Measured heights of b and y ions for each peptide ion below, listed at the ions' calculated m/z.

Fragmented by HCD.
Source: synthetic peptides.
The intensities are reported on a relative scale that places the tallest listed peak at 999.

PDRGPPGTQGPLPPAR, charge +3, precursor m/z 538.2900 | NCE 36
175.119	90	y1
213.087	20	b2
220.634	201	y4++
246.156	12	y2
262.135	74	b5++
310.661	28	b6++
325.703	12	y6++
339.172	51	b7++
343.209	133	y3
369.188	48	b3
389.696	71	b8++
426.210	65	b4
440.262	999	y4
453.725	36	b9++
482.236	47	b10++
523.262	73	b5
530.762	10	b11++
553.346	118	y5
620.315	10	b6
635.831	7	b13++
650.398	435	y6
677.337	149	b7
707.420	518	y7
778.384	133	b8
835.478	62	y8
906.443	81	b9
963.464	157	b10
993.548	21	y10
1173.601	12	b12

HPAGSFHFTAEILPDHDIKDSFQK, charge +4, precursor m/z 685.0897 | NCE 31
147.113	373	y1
235.119	627	b2
367.672	643	b7++
509.272	184	y4
559.285	457	y9++
591.770	856	b11++
597.278	606	b6
624.299	171	y5
648.312	486	b12++
665.325	999	y11++
721.867	365	y12++
811.401	166	y21+++
842.931	160	y14++
865.478	212	y7
867.431	633	y23+++
928.973	473	y16++
980.505	388	y8
1002.507	202	y17++
1329.643	610	y11
1442.727	144	y12

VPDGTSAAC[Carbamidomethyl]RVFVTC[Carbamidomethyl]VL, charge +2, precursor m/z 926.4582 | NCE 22
197.128	112	b2
231.170	69	y2
391.201	275	y3
470.225	110	b5
492.249	389	y4
577.296	317	y9++
591.317	82	y5
628.294	93	b7
631.303	156	b12++
680.838	272	b13++
731.361	248	b14++
738.385	179	y6
811.377	779	b15++
860.911	999	b16++
876.924	687	y16++
993.555	109	y8
1015.463	62	b10
1114.531	97	b11
1153.586	64	y9
1224.623	148	y10
1261.599	513	b12
1295.660	117	y11
1360.668	691	b13
1382.692	184	y12
1461.715	289	b14
1540.761	61	y14

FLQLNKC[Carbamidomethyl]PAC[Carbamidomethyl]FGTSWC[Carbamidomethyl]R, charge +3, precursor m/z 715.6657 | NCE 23
175.119	37	y1
261.160	683	b2
335.150	77	y2
389.218	485	b3
452.739	44	b7++
457.203	146	y7++
501.266	38	b8++
502.302	135	b4
521.229	137	y3
536.784	203	b9++
608.261	342	y4
616.345	185	b5
616.799	280	b10++
621.263	360	y10++
690.334	133	b11++
701.279	147	y11++
709.309	320	y5
718.844	90	b12++
744.440	69	b6
765.326	249	y12++
766.330	936	y6
822.347	656	y13++
878.889	999	y14++
904.471	270	b7
913.398	696	y7
942.919	991	y15++
999.461	73	y16++
1073.429	372	y8
1144.466	29	y9
1232.591	83	b10
1241.519	100	y10

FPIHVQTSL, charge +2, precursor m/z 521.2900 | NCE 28
110.071	39	imm H
132.102	642	y1
219.134	999	y2
245.128	138	b2
320.182	224	y3
358.213	35	b3
361.703	331	b6++
412.227	323	b7++
447.756	140	y8++
448.240	109	y4
455.743	153	b8++
495.271	263	b4
594.340	401	b5
684.367	66	y6
722.398	701	b6
797.452	101	y7
823.446	589	b7
894.504	329	y8
910.478	434	b8

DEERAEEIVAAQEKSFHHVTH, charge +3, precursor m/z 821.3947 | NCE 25
156.077	714	y1
245.077	30	b2
257.124	878	y2
356.193	165	y3
432.709	46	y7++
486.717	56	b8++
493.252	236	y4
496.757	153	y8++
536.251	120	b9++
561.278	57	y9++
571.770	160	b10++
607.288	47	b11++
625.307	42	y10++
630.311	114	y5
660.826	116	y11++
696.344	91	y12++
730.300	46	b6
735.839	54	b13++
745.879	36	y13++
777.379	147	y6
802.421	43	y14++
843.402	100	b15++
859.343	86	b7
864.411	244	y7
866.942	37	y15++
916.937	81	b16++
966.982	72	y17++
972.427	180	b8
985.466	378	b17++
992.506	111	y8
1053.996	239	b18++
1071.495	164	b9
1103.530	999	b19++
1121.549	101	y9
1142.532	138	b10
1154.054	449	b20++
1213.570	76	b11
1341.628	30	b12

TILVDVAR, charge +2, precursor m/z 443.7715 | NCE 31
175.119	66	y1
215.139	317	b2
246.156	16	y2
328.223	53	b3
345.224	127	y3
460.251	247	y4
559.320	320	y5
672.404	999	y6
785.488	16	y7